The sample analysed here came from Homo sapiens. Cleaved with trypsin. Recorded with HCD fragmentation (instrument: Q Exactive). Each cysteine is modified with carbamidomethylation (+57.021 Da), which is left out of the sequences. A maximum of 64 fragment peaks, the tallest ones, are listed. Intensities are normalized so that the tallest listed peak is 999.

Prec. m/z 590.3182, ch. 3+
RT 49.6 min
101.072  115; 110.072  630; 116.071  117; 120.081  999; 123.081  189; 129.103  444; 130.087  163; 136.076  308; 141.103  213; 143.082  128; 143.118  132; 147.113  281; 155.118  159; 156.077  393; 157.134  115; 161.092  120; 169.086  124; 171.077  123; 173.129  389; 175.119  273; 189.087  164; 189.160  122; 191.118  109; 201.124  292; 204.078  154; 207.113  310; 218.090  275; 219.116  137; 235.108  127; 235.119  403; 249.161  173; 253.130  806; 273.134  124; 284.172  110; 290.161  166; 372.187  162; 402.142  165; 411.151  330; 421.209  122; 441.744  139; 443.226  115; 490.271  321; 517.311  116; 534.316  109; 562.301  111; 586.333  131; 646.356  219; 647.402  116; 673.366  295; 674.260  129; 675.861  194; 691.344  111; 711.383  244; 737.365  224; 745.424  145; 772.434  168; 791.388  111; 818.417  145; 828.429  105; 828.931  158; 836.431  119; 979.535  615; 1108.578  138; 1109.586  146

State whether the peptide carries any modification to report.
Yes, modified as follows: a diglycine remnant of ubiquitin on K5.

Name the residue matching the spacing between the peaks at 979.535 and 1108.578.
That is a gap of 129.043, so it matches glutamate (E) (residue mass 129.043).

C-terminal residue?
Arginine, written R.

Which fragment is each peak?
- y1 +R, 175.119
- y4 +QIT, 517.311
- y5 +E, 646.356
- y6 +V, 745.424
- y7++ +H, 441.744
- y8 +P, 979.535
- y8++, 490.271
- y9 +E, 1108.578
- y10++ +K[GG], 675.861
- y11++ +A, 711.383
- y13++ +SF, 828.429
- b2 +IS, 201.124
- b9++, 562.301
- a2, 173.129
- internal AK[GG]E, 443.226
- imm Q, 101.072
- imm H, 110.072
- imm F, 120.081
- y13++ isotope, 828.931
- y9 isotope, 1109.586

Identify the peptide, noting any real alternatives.
ISFAK[GG]EPHVEQITR (0.99)

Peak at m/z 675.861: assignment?
At m/z 675.861 the ion is y10++, which denotes the last 10 residues (KEPHVEQITR), charge 2+.

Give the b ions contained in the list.
b2 and b9.